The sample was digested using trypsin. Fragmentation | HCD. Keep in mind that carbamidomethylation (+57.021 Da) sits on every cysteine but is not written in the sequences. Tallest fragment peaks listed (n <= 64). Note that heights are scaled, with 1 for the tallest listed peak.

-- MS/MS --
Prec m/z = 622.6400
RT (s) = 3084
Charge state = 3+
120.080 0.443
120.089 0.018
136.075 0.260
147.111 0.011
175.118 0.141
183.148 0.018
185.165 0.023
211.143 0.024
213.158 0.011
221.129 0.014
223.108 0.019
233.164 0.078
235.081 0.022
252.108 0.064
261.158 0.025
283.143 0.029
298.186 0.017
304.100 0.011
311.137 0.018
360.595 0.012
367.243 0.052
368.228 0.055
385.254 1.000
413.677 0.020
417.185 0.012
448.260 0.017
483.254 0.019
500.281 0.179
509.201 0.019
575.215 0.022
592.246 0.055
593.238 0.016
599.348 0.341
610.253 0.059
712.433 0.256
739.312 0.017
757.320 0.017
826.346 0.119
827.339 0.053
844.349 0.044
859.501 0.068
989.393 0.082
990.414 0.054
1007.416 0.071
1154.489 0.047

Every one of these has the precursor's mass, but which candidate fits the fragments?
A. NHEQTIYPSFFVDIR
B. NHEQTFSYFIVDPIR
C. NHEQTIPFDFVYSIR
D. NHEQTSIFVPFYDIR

Answer B: NHEQTFSYFIVDPIR. Compare the matched b and y ions: 4 for A, 13 for B, 4 for C and 4 for D.

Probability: 99%
Fragment annotation: immonium F 120.080; immonium Y 136.075; y1 175.118; internal PI-CO 183.148; internal IV-CO 185.165; internal PI 211.143; internal IV 213.158; internal FI-CO 233.164; b2-NH3 235.081; b2 252.108; internal FI 261.158; internal YF-CO 283.143; internal YF 311.137; y3-H2O 367.243; y3-NH3 368.228; y3 385.254; b7-H2O^2+ 413.677; y4-NH3 483.254; y4 500.281; b4 509.201; b5-H2O 592.246; y5 599.348; b5 610.253; y6 712.433; b6-H2O 739.312; b6 757.320; b7-H2O 826.346; b7 844.349; y7 859.501; b8 1007.416; b9 1154.489